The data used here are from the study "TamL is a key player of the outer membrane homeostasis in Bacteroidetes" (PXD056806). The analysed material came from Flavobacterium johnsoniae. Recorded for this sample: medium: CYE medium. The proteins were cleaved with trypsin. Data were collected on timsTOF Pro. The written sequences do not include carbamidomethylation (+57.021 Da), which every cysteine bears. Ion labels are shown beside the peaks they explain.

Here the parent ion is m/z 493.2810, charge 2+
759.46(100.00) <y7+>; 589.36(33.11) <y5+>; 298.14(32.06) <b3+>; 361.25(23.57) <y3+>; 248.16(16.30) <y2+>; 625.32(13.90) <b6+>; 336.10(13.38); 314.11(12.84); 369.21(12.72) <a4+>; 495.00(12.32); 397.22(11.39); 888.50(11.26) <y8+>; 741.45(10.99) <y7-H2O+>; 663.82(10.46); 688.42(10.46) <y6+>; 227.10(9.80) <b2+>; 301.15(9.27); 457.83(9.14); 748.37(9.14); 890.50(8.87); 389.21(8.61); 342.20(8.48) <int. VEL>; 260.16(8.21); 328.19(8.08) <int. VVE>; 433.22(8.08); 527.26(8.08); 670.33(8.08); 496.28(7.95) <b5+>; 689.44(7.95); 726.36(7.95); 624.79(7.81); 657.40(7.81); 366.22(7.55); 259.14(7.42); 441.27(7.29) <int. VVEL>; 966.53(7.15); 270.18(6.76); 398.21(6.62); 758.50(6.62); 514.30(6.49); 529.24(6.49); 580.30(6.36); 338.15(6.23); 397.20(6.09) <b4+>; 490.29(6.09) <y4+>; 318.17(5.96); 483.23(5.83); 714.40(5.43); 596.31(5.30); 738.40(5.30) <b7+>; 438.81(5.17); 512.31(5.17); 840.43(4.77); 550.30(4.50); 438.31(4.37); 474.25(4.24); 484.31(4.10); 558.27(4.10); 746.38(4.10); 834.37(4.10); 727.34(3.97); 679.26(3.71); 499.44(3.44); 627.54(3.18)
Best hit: PEAVVELTK
Certainty: secure, 99%
Other candidates: none
Modified residues: none
Chemical formula: C44H76N10O15
Precursor mass error: -1.7 ppm
Explained intensity: 50%
Bond coverage: 7 of 8
Peptide ends: one end was not made by the enzyme